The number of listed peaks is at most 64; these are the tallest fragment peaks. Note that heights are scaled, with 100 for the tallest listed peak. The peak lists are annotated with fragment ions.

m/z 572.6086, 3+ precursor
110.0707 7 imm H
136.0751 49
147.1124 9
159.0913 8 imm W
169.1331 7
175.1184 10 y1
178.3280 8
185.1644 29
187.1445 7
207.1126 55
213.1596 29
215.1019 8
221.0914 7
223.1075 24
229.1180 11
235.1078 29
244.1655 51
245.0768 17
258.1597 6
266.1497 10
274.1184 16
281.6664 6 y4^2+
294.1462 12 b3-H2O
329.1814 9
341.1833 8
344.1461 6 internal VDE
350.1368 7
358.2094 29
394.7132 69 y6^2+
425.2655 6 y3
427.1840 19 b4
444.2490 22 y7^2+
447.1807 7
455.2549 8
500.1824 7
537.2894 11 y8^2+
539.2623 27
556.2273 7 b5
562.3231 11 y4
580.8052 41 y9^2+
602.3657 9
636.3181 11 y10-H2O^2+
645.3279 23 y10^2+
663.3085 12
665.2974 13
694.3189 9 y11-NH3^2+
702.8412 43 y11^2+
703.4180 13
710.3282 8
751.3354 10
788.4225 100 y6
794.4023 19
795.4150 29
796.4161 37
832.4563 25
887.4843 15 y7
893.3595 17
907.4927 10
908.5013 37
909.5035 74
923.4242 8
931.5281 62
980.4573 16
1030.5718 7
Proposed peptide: (-17.03)-QTVDESWVPEHHLR (prob. 0.99)
Mods: cyclisation to pyroglutamate on the N-terminus; Formula: C76H110N22O24; Calculated monoisotopic mass: 1714.8063 Da; Intensity explained: 33%; Order not fixed by the main ion series: Q1-V3, P9-E10, H12-L13
Apparently also in the isolation window: IVVETVQSLR (2+), giving b2 213.1596, y5 602.3657, y6 703.4180, y7 832.4563, y8 931.5281

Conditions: Organisms in this study: Yarrowia lipolytica and Rhodotorula toruloides. The sample: strain: IFO0880; material: cells; method: label-free data-dependent acquisition, Orbitrap Fusion Lumos. Protein cleavage by trypsin. Spectra were acquired by HCD fragmentation.